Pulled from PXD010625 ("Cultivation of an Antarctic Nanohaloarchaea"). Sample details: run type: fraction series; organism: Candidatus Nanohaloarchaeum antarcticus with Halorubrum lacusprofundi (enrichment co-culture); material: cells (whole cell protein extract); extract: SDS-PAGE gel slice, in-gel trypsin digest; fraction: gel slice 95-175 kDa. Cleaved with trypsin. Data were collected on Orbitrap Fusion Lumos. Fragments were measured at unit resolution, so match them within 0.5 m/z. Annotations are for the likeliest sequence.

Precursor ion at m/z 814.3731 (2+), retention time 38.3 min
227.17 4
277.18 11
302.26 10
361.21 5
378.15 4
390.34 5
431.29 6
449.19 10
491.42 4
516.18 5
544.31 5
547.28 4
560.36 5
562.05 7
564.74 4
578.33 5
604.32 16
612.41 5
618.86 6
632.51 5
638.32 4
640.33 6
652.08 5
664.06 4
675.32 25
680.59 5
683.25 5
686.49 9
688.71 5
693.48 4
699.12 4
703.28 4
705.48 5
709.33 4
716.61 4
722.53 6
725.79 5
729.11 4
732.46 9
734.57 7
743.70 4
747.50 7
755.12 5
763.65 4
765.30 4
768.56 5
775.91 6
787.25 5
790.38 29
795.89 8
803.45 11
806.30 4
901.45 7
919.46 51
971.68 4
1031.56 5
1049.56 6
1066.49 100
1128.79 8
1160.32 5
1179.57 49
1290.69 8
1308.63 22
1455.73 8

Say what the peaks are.
361.21 [y2]; 547.28 [y4]; 604.32 [y5]; 675.32 [y6]; 790.38 [y7]; 919.46 [y8]; 1066.49 [y9]; 1179.57 [y10]; 1308.63 [y11]; 1455.73 [y12]; 449.19 [b4]; 709.33 [b6]; 901.45 [y8-H2O]; 1290.69 [y11-H2O]; 302.26 [b3-H2O]; 431.29 [b4-H2O]; 544.31 [b5-H2O]

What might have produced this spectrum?
ATFELFEDAGGEWR, 99%